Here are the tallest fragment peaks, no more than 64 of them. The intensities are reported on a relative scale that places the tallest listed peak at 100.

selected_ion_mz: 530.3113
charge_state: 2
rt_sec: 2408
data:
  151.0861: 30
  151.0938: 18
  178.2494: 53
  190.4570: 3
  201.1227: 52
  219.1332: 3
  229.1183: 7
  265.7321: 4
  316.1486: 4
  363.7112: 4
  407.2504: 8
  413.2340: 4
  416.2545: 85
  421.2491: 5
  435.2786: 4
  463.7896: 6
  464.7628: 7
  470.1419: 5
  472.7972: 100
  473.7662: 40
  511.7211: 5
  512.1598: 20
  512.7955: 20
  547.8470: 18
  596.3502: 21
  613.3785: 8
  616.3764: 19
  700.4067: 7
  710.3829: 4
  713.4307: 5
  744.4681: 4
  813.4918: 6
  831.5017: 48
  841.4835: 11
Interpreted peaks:
| m/z | ion |
|---|---|
| 472.7972 | y8(2+) |
| 416.2545 | y7(2+) |
| 201.1227 | a2 |
| 831.5017 | y7 |
| 616.3764 | y5 |
| 841.4835 | b7 |
| 407.2504 | y7-H2O(2+) |
| 229.1183 | b2 |
| 464.7628 | b8(2+) |
| 463.7896 | y8-H2O(2+) |
| 813.4918 | y7-H2O |
| 713.4307 | b6 |
| 421.2491 | b7(2+) |
| 744.4681 | y6 |
| 316.1486 | b3 |
| 219.1332 | y2 |
Candidate: DISKRIQSL, 99%
Elemental formula: C45H82N14O15; Explained intensity: 58%; Precursor neutral mass: 1058.608 Da

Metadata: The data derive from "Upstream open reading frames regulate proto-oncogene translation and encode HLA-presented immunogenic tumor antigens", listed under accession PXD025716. This one is from Homo sapiens. Sample details: material: CD34-enriched hematopoietic progenitor cells from mobilized blood; clinical group: benign (no hematological malignancy); extract: HLA class I peptides (W6/32 immunoaffinity); method: nano-LC-MS/MS, Orbitrap Fusion Lumos, CID, positive. Data were acquired on peptides that had not been treated with a protease. The peptide ions were fragmented by CID.